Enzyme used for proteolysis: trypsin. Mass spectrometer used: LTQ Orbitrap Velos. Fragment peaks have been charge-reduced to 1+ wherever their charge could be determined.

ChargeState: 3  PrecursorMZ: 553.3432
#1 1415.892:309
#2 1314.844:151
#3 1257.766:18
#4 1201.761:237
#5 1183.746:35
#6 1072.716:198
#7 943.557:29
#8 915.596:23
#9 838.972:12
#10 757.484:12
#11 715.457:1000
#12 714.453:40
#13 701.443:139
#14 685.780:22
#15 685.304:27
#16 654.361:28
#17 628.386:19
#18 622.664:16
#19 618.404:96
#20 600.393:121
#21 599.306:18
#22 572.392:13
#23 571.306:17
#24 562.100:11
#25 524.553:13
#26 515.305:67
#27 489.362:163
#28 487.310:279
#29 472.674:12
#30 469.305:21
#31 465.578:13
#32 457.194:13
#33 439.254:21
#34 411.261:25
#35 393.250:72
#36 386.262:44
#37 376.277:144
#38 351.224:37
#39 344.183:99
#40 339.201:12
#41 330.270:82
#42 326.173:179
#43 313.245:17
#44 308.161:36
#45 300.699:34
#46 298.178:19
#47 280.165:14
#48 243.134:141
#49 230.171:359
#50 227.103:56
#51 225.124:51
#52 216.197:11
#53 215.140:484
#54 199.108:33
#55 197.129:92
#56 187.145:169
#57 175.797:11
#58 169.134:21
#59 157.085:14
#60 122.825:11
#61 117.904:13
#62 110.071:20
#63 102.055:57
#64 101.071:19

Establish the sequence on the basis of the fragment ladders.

The 3+ precursor at m/z 553.3432 corresponds to a neutral mass of 1657.008 Da.

The y ions, taken from the C-terminus, build up from water plus a proton (19.018):
y1 376.277: +357.259 = K(+229.16)
y2 489.362: +113.085 = L/I
y3 618.404: +129.042 = E
y4 715.457: +97.053 = P
y5 1072.716: +357.259 = K(+229.16)
y6 1201.761: +129.045 = E
y7 1314.844: +113.083 = L/I
y8 1415.892: +101.048 = T
Intact peptide (MH+) less the final y ion: 242.12 = a gap that fits E + L/I (order open)

b ladder from the N-terminus, baseline proton = 1.007:
b2 243.134: +242.127 = a gap that fits E + L/I (order open)
b3 344.183: +101.049 = T

Result: <242.127>TLEK[TMT6plex]PELK[TMT6plex], incomplete where a mass is shown. Each L may be isoleucine.

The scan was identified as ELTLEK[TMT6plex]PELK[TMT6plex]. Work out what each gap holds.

242.127: EL, 242.127 by calculation
Calculated mass 1657.007 Da; observed 1657.008 Da.

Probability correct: 99%
Fragment ions: 102.055: a1; 199.108: PE-CO internal; 215.140: a2; 225.124: b2-H2O; 227.103: PE internal; 230.171: tag ion; 243.134: b2; 300.699: y3-H2O²⁺; 326.173: b3-H2O; 344.183: b3; 376.277: y1; 439.254: b4-H2O; 487.310: EK[TMT6plex] internal; 489.362: y2; 600.393: y3-H2O; 618.404: y3; 701.443: TLEK[TMT6plex] internal; 715.457: y4; 1072.716: y5; 1183.746: y6-H2O; 1201.761: y6; 1314.844: y7; 1415.892: y8